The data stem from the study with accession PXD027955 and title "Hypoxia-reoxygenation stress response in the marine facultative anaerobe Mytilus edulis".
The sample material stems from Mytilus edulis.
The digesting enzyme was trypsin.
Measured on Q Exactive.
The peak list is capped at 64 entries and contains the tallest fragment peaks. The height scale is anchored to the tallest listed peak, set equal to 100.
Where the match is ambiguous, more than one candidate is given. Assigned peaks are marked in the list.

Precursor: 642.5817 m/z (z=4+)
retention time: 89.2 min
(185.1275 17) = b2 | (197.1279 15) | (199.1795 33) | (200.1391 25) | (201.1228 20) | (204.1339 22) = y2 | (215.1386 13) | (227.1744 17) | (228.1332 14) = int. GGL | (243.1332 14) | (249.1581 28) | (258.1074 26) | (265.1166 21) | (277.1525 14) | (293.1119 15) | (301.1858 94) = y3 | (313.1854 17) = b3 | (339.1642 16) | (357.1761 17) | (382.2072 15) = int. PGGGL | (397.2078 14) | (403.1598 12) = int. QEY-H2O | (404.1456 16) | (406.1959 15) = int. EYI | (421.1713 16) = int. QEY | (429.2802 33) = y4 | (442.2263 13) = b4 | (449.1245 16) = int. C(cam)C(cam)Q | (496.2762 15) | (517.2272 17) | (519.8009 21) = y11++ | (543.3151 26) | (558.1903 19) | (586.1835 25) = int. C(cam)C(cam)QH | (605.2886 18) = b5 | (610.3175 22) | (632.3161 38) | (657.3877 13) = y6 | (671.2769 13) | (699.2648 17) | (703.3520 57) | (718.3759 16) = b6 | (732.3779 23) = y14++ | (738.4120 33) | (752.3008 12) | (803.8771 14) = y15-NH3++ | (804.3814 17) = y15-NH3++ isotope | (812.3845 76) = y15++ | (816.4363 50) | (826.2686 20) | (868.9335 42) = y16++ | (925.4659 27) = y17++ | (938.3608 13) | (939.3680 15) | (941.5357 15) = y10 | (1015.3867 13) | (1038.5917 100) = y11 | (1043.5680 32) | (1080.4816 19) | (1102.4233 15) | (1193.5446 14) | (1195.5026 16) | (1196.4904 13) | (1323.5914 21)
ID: ALQEYILIC(cam)C(cam)QHPGGGLIDKPGK [0.99]
Monoisotopic mass: 2566.3036 Da | Mass error: -2.3 ppm | Backbone bonds with an ion: 14 of 22 | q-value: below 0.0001 | From protein: Protein farnesyltransferase subunit beta (MEDL_48015, A0A8S3U3K2) | Protein positions: 323-345 | Taxon: Mytilus edulis | Measured neutral mass: 2566.298 Da | Stretches of unproven order: A1-L2, C10-H12, G14-L17, I18-D19, G22-K23